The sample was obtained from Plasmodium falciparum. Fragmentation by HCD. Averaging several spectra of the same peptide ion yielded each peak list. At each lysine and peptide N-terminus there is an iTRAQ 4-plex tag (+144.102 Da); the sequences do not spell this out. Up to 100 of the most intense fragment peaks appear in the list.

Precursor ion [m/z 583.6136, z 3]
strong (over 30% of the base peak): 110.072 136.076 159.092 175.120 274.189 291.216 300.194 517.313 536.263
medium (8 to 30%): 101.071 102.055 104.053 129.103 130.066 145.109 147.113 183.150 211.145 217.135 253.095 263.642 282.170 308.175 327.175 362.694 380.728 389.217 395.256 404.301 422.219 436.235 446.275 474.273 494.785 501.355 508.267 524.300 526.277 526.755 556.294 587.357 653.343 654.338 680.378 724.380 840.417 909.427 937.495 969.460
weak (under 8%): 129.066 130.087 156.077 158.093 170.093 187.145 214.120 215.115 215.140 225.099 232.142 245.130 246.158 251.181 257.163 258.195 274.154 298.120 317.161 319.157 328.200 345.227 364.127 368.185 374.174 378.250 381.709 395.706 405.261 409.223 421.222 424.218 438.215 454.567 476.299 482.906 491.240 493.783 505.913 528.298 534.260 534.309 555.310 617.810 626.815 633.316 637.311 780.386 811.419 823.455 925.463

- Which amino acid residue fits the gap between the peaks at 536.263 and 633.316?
  Observed 97.053, residue mass 97.053, matched to proline (P).

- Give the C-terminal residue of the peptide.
  The residue is arginine (R).

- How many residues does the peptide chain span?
  Its length is 12 residues.

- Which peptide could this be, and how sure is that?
  1) YNNPFEWQHDVR	99%

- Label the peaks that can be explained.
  {"y1": 175.120, "y2": 274.189, "y3": 389.217, "y4": 526.277, "y4 2+": 263.642, "y5": 654.338, "y6": 840.417, "y7": 969.460, "b1": 308.175, "b2": 422.219, "b3": 536.263, "b4": 633.316, "b5": 780.386, "b6": 909.427, "y1-NH3": 158.093, "y2-NH3": 257.163, "y5-NH3": 637.311, "y5-NH3 2+": 319.157, "a3": 508.267, "internal-PF-CO": 217.135, "internal-HD-CO": 225.099, "internal-PF": 245.130, "internal-HD": 253.095, "internal-PFE": 374.174, "imm Q": 101.071, "imm E": 102.055, "imm H": 110.072, "imm Y": 136.076, "imm W": 159.092, "cleaved tag": 145.109}

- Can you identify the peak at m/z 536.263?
  At m/z 536.263 the ion is b3, which denotes the first 3 residues (YNN), charge 1+.